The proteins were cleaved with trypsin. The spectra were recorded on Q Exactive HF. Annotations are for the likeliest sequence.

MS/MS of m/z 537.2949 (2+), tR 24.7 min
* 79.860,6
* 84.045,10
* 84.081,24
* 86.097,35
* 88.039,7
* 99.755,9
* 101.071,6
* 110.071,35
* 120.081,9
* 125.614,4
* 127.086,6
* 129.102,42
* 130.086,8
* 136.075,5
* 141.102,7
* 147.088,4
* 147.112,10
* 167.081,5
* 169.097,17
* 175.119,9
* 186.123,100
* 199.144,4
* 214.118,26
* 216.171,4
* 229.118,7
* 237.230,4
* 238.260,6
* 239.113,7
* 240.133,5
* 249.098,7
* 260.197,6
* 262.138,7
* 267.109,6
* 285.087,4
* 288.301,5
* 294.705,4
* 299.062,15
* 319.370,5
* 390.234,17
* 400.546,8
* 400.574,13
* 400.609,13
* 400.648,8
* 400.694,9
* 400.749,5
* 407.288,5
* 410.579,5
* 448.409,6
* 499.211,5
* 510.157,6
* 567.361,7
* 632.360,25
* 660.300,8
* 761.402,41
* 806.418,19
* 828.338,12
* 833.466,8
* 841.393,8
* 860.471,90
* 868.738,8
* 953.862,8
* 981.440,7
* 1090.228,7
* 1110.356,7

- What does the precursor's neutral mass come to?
  The value is 1072.575 Da, the product of (m/z − 1.00728) and 2.

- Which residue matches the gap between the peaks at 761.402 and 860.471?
  That is a gap of 99.069, so it matches valine (V) (residue mass 99.068).

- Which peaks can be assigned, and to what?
  147.112 → y1
262.138 → y2
390.234 → y3
632.360 → y5
761.402 → y6
860.471 → y7
214.118 → b2
129.102 → y1-H2O
130.086 → y1-NH3
186.123 → a2
199.144 → int VV
229.118 → int VE
84.045 → immonium E-H2O
84.081 → immonium K-NH3
86.097 → immonium L/I
88.039 → immonium D

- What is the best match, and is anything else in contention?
  NVVELEKDK (99%)

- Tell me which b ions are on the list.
  b2.

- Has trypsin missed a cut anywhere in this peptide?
  It contains 1, located after K7.